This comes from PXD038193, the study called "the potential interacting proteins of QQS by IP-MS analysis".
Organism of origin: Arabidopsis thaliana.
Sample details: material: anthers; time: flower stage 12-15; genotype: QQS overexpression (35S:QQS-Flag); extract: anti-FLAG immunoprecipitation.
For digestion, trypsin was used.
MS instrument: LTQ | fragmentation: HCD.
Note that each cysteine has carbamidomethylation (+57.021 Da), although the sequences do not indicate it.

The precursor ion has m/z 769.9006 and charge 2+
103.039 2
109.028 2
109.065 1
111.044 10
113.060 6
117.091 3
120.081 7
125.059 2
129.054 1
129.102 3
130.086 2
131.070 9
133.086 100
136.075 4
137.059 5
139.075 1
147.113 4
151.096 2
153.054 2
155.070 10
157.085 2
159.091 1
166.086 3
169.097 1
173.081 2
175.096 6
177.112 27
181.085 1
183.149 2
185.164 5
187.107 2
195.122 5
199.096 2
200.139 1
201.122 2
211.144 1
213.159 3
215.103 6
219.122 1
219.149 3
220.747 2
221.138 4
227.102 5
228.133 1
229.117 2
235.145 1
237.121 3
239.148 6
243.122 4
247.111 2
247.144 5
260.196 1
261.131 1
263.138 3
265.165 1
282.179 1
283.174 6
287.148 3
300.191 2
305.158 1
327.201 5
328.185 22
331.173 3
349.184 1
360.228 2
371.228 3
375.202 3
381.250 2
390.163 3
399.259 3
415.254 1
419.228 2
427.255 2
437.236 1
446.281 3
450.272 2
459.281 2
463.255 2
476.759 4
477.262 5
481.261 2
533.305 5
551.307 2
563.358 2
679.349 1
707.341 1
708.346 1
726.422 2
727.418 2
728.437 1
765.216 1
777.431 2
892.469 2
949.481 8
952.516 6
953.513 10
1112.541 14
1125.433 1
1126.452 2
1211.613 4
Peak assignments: 328.185 -> b3, 1112.541 -> y9, 949.481 -> y8, 215.103 -> b2, 533.305 -> y4, 147.113 -> y1, 136.075 -> imm(Y), 1211.613 -> y10, 399.259 -> a4, 129.102 -> y1-H2O, 300.191 -> a3, 130.086 -> y1-NH3, 187.107 -> a2, 777.431 -> y6, 427.255 -> b4, 260.196 -> y2, 159.091 -> imm(W)
Proposed sequence: VDLVYGDMLSWLK (near certain, 99%)
Modified residues: none
Monoisotopic mass: 1537.7851 Da
Precursor error: +1.0 ppm
Intensity explained: 19%
Bond coverage: 8 of 12
Protein's organism: Arabidopsis thaliana
Measured neutral mass: 1537.787 Da
Residues the ladder does not order: V1-D2, G6-D7, M8-L9, S10-W11